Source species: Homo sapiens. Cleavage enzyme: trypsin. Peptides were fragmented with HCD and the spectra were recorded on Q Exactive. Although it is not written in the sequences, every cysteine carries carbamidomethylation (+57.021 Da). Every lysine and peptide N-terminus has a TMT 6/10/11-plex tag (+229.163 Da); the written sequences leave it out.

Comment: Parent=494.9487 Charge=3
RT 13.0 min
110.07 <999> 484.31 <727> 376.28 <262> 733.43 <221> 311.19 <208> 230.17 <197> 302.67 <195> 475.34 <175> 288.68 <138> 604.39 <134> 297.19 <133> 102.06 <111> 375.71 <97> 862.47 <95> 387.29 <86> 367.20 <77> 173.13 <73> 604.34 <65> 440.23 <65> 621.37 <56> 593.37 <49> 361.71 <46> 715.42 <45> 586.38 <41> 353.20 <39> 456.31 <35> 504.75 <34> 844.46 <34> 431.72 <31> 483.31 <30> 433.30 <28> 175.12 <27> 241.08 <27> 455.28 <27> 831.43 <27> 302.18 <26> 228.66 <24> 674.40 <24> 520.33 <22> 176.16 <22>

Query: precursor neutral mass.
1481.824 Da [(m/z − 1.00728) × 3].

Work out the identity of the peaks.
376.28 = y1; 604.39 = y3; 733.43 = y4; 862.47 = y5; 621.37 = b3; 586.38 = y3-18; 715.42 = y4-18; 844.46 = y5-18; 593.37 = a3; 102.06 = imm(E); 230.17 = intact tag

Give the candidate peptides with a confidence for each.
FIMEELDK
Reliability: 98%
Other contenders: nothing close

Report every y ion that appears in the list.
y1, y3, y4 and y5.

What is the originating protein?
Pannexin-1 (PANX1, Q96RD7), residues 141 to 148.